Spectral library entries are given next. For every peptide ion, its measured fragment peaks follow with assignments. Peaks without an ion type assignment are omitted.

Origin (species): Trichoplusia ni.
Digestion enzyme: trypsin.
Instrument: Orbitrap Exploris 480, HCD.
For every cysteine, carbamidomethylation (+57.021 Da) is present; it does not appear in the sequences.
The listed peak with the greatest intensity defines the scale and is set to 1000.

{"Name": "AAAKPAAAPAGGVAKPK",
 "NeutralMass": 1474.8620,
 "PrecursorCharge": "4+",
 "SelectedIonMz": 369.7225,
 "peaks": {"129.10": [1000, "y1-H2O"], "130.09": [168, "y1-NH3"], "141.10": [314, "int PA-CO"], "143.08": [180, "b2"], "147.11": [183, "y1"], "169.10": [299, "int PA"], "200.14": [257, "int AK"], "214.12": [99, "b3"], "226.12": [75, "int PAG"], "226.16": [110, "y2-H2O"], "240.14": [269, "int PAA"], "244.17": [384, "y2"], "271.69": [37, "y5^2"], "275.51": [195, "y9^3"], "283.14": [106, "int PAGG"], "285.16": [145, "int AGGV"], "291.18": [47, "b7^2"], "311.17": [246, "int PAAA"], "326.69": [38, "b8^2"], "328.71": [58, "y7^2"], "342.22": [38, "b4"], "364.23": [59, "y8^2"], "372.26": [76, "y3"], "382.21": [116, "int PAGGV"], "411.27": [37, "a5"], "412.76": [400, "y9^2"], "439.27": [171, "b5"], "443.30": [217, "y4"], "453.25": [95, "int PAGGVA"], "510.31": [263, "b6"], "542.37": [43, "y5"], "581.34": [581, "b7"], "599.40": [91, "y6"], "652.38": [145, "b8"], "656.41": [375, "y7"], "727.45": [272, "y8"], "824.50": [133, "y9"]}}
Probability: 99%

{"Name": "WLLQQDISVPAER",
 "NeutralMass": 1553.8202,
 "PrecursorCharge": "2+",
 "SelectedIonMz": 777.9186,
 "peaks": {"159.09": [300, "immonium W"], "173.13": [96, "int IS-CO"], "175.12": [182, "y1"], "201.12": [58, "int IS"], "242.15": [194, "int LQ"], "272.18": [901, "a2"], "300.17": [816, "b2"], "413.26": [97, "b3"], "455.23": [244, "y4-NH3"], "472.25": [1000, "y4"], "485.24": [80, "int LQQD"], "498.76": [50, "y9-H2O^2"], "562.79": [175, "y10-H2O^2"], "571.32": [169, "y5"], "658.36": [741, "y6"], "771.44": [564, "y7"], "784.40": [70, "b6"], "886.47": [792, "y8"], "997.51": [124, "y9-NH3"], "1014.53": [974, "y9"], "1124.57": [73, "y10-H2O"], "1125.57": [193, "y10-NH3"], "1142.59": [630, "y10"], "1255.67": [867, "y11"], "1368.76": [167, "y12"]}}
Probability: 99%